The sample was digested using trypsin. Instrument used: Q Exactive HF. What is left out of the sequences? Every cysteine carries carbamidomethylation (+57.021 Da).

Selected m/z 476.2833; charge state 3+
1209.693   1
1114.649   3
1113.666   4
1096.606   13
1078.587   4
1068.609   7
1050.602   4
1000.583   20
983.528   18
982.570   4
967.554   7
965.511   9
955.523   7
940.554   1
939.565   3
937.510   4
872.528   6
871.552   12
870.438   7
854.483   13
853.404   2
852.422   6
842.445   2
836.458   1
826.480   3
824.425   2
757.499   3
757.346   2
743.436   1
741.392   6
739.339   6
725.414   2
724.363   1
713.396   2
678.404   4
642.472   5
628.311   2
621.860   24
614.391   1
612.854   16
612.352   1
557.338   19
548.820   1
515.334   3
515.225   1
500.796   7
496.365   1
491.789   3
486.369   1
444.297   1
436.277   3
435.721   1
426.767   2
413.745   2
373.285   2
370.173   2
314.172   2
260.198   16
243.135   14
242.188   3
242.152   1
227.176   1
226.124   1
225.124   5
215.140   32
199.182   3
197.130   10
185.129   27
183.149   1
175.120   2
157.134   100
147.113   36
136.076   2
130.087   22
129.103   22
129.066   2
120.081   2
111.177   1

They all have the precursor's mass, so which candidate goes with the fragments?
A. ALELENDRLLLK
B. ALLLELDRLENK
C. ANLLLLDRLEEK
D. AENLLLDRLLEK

The peptide is ALELENDRLLLK (A). The matched b and y ions number 16 for A, 4 for B, 2 for C and 2 for D.

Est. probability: 99%
Fragment matches: 129.103 [y1-H2O] | 130.087 [y1-NH3] | 147.113 [y1] | 157.134 [a2] | 185.129 [b2] | 199.182 [internal-LL-CO] | 215.140 [internal-LE-CO] | 225.124 [internal-LE-H2O] | 227.176 [internal-LL] | 242.188 [y2-H2O] | 243.135 [internal-LE] | 260.198 [y2] | 314.172 [b3] | 373.285 [y3] | 436.277 [y7^2] | 486.369 [y4] | 491.789 [y8-H2O^2] | 496.365 [internal-RLLL] | 500.796 [y8^2] | 515.225 [internal-ENDR] | 548.820 [y9-NH3^2] | 557.338 [y9^2] | 612.854 [y10-H2O^2] | 621.860 [y10^2] | 642.472 [y5] | 678.404 [y11^2] | 757.499 [y6] | 871.552 [y7] | 982.570 [y8-H2O] | 1000.583 [y8] | 1113.666 [y9]